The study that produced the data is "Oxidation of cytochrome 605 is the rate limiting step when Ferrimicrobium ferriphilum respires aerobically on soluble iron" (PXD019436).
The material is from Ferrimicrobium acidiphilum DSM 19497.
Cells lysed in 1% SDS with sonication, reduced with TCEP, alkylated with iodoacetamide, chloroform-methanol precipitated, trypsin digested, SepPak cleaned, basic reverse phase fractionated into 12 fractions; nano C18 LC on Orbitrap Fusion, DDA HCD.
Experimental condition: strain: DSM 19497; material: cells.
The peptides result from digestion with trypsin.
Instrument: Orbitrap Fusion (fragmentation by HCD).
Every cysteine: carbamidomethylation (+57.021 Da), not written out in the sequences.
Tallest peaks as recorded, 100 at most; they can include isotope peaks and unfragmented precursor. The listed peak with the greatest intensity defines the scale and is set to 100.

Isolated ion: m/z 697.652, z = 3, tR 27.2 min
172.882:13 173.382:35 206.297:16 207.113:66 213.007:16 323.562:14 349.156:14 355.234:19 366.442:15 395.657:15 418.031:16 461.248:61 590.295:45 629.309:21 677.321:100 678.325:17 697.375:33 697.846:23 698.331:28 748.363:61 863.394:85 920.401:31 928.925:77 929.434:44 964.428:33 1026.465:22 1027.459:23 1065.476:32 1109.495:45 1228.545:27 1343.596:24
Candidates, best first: {"SFNYTHIYTTDASEAQSR": 0.99}
Mods: none
Explained intensity: 73%
Order not fixed by the main ion series: S1-F2, Y4-I7, A15-R18
Peak labels: 677.321 [y6], 863.394 [b7], 928.925 [y16(2+)], 207.113 [a2], 461.248 [y4], 748.363 [y7], 1109.495 [b9-18], 590.295 [y5], 929.434 [y16(2+) iso1], 964.428 [y9], 1065.476 [y10], 920.401 [y16-17(2+)], 1228.545 [b10], 1343.596 [b11], 1026.465 [b8], 678.325 [y6 iso1], 349.156 [b3]